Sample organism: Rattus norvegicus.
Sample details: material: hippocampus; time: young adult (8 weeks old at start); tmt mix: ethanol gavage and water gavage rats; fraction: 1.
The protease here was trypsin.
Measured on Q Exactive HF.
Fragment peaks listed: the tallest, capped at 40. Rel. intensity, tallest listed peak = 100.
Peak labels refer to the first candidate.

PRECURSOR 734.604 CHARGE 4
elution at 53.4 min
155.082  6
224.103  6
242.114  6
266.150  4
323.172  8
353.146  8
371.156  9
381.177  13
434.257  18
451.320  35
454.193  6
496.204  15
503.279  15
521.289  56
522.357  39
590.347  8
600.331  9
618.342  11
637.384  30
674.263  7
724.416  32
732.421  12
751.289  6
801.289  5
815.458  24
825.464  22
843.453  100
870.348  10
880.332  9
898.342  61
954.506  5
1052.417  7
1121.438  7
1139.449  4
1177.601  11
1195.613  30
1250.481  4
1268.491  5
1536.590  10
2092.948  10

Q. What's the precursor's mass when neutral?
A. Neutral mass: 2934.387 Da; formula: (m/z − 1.00728) × 4.

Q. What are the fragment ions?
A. 155.08 = int(PG); 224.10 = int(PGS-H2O); 242.11 = int(PGS); 266.15 = int(PPA); 323.17 = int(PPQ); 371.16 = int(EPGS); 381.18 = int(PPAD); 434.26 = b1; 451.32 = y1; 496.20 = int(PPADD); 503.28 = b2-H2O; 521.29 = b2; 522.36 = y2; 590.35 = a3; 600.33 = b3-H2O; 618.34 = b3; 637.38 = y3; 724.42 = y4; 815.46 = a5; 825.46 = y5; 843.45 = b5; 954.51 = y6; 1177.60 = y9-H2O; 1195.61 = y9; 2092.95 = y18

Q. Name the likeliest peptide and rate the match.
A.
1. [TMTpro]-ESPPQPPADDGSEEPGSETSDAK[TMTpro] (very strong)

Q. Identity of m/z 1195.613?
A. m/z 1195.613 corresponds to y9, i.e. the last 9 residues (PGSETSDAK), charge 1+.

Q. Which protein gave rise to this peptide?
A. Microtubule-associated protein tau (Mapt, P19332), residues 34 to 56 (shared; other genes: 1).